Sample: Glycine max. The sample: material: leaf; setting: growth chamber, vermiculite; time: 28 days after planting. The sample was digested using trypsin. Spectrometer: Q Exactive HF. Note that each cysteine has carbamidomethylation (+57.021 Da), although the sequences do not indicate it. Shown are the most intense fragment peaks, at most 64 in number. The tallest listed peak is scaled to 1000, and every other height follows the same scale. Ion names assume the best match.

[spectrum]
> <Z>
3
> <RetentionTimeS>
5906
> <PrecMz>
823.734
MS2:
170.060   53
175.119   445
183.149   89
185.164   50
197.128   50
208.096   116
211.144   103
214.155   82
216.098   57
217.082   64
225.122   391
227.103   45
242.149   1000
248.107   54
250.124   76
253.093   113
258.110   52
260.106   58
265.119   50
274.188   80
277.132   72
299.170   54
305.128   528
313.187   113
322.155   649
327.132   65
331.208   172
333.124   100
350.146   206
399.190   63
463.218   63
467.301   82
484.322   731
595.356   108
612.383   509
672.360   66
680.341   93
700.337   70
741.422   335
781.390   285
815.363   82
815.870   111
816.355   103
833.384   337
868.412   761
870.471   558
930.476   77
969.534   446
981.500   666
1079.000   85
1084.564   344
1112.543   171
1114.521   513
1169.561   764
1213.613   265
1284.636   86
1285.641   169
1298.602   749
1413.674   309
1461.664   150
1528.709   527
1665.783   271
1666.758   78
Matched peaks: [(242.149, "b2"), (1169.561, "y21-H2O^2"), (484.322, "y4"), (870.471, "y7"), (1528.709, "y13"), (1114.521, "y20^2"), (612.383, "y5"), (969.534, "y8"), (175.119, "y1"), (225.122, "b2-NH3"), (1084.564, "y9"), (833.384, "y14^2"), (741.422, "y6"), (1413.674, "y12"), (1665.783, "y14"), (1213.613, "y10"), (313.187, "b3"), (253.093, "internal HD"), (595.356, "y5-NH3"), (211.144, "internal PL"), (183.149, "internal PL-CO"), (1284.636, "y11"), (1079.000, "y19^2"), (214.155, "a2"), (467.301, "y4-NH3"), (274.188, "y2"), (216.098, "internal AGS"), (258.110, "internal EQ")]
Matches: {"LQAGSLSFHDEAEDVEEQPLVR": 0.99}
PTMs: none
Theoretical neutral mass: 2468.1819 Da
Backbone bonds with an ion: 15 of 21
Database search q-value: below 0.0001